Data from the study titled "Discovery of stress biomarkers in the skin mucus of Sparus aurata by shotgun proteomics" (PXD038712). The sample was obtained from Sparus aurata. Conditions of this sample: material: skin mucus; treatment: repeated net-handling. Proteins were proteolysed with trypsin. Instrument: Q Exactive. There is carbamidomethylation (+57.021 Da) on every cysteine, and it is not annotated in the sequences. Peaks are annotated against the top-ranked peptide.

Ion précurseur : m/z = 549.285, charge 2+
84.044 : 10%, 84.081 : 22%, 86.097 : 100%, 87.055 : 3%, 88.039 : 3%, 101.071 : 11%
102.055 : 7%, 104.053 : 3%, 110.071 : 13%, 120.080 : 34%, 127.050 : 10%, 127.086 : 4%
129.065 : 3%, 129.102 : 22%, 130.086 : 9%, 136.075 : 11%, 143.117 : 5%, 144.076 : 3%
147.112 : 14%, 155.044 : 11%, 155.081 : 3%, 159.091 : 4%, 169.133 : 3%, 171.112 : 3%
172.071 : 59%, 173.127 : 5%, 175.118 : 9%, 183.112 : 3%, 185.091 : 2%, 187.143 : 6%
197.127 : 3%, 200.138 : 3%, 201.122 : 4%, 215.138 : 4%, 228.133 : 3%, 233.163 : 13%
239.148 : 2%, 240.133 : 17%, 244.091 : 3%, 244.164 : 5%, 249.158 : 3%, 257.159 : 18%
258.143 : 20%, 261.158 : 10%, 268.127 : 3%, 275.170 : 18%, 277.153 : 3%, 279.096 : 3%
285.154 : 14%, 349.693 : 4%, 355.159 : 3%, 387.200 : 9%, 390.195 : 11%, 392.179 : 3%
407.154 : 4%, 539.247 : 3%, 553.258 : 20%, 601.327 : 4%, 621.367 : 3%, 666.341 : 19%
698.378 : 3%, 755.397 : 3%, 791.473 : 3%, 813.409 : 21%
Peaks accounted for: y1 = 147.112 | y2 = 275.170 | y3 = 390.195 | y4 = 553.258 | y5 = 666.341 | y6 = 813.409 | b2 = 172.071 | b3 = 285.154 | y1-18 = 129.102 | y1-17 = 130.086 | y2-17 = 258.143 | b2-17 = 155.044 | b3-17 = 268.127 | a2 = 144.076 | a3 = 257.159 | internal NI-28 = 200.138 | internal NI = 228.133 | internal IF-28 = 233.163 | internal DQ = 244.091 | internal IY-28 = 249.158 | internal IF = 261.158 | internal IY = 277.153 | internal YD = 279.096 | internal IYD = 392.179 | internal YDQ = 407.154 | internal FIYD = 539.247 | imm. Q-17 = 84.044 | imm. K-17 = 84.081 | imm. L/I = 86.097 | imm. N = 87.055 | imm. D = 88.039 | imm. Q = 101.071 | imm. F = 120.080 | imm. Y = 136.075
Possible identities:
1. GNIFIYDQK (confident)
Backbone bonds with an ion: 7 of 8; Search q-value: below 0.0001; Stretches of unproven order: G1-N2